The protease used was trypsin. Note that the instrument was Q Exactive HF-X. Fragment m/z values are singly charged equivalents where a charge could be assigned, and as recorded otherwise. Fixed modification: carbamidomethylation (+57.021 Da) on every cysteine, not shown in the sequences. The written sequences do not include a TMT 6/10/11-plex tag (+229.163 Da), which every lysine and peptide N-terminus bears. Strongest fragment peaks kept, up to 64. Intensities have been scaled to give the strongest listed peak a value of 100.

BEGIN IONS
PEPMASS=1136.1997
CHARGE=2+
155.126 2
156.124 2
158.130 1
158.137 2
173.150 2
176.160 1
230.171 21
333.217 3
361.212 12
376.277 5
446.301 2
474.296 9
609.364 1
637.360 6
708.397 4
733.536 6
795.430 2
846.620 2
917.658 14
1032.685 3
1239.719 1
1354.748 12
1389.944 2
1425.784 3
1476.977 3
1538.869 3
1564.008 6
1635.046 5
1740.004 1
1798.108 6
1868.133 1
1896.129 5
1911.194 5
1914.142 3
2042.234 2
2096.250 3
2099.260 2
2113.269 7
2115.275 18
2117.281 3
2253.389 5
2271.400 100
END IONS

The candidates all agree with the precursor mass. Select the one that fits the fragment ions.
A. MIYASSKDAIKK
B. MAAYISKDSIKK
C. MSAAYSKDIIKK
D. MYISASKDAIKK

Answer A: MIYASSKDAIKK. A count of matched b and y ions gives 21 for A, 8 for B, 8 for C and 17 for D.

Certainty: 0.99
Peak annotations:
| m/z | ion |
|---|---|
| 230.171 | whole tag |
| 333.217 | a1 |
| 361.212 | b1 |
| 376.277 | y1 |
| 446.301 | a2 |
| 474.296 | b2 |
| 609.364 | a3 |
| 637.360 | b3 |
| 708.397 | b4 |
| 733.536 | y2 |
| 795.430 | b5 |
| 846.620 | y3 |
| 917.658 | y4 |
| 1032.685 | y5 |
| 1239.719 | b7 |
| 1354.748 | b8 |
| 1389.944 | y6 |
| 1425.784 | b9 |
| 1476.977 | y7 |
| 1538.869 | b10 |
| 1564.008 | y8 |
| 1635.046 | y9 |
| 1798.108 | y10 |
| 1868.133 | a11 |
| 1896.129 | b11 |
| 1911.194 | y11 |
| 2271.400 | p |